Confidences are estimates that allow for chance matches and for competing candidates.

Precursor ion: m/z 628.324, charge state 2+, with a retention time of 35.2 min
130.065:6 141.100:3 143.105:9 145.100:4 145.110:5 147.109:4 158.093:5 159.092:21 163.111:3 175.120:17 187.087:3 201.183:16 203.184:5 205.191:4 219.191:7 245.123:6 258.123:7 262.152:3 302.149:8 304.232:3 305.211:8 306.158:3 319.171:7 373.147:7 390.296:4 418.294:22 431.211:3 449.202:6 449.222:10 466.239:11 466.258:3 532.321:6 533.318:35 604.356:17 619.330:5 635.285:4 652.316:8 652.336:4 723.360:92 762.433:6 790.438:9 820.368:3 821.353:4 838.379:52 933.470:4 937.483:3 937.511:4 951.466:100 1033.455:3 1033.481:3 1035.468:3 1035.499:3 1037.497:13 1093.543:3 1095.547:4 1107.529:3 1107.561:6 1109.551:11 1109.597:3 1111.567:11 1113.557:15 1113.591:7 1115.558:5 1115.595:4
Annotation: {"175.120": "y1", "262.152": "y2", "319.171": "y3", "466.239": "y4", "652.316": "y5", "723.360": "y6", "838.379": "y7", "418.294": "b1", "533.318": "b2", "604.356": "b3", "790.438": "b4", "937.511": "b5", "158.093": "y1-NH3", "245.123": "y2-NH3", "302.149": "y3-NH3", "449.222": "y4-NH3", "635.285": "y5-NH3", "820.368": "y7-H2O", "821.353": "y7-NH3", "390.296": "a1", "762.433": "a4", "619.330": "parent-H2O 2+", "258.123": "int(AW)", "373.147": "int(DAW)", "159.092": "imm(W)", "305.211": "intact tag"}
Best match: [+304.2054]-IDAWFGSR (0.99)
Modifications: an iTRAQ 8-plex tag on the N-terminus
Bond coverage: 7 of 7
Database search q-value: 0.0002
Precursor neutral mass: 1254.633 Da

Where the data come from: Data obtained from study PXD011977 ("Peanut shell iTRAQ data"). Biological source: Arachis hypogaea. Conditions of this sample: run type: fraction series; material: shell; extract: high-pH reversed-phase peptide fraction; itraq channels: mixed treatment conditions. The protein sample was treated with trypsin for digestion. Instrument of acquisition: TripleTOF 5600.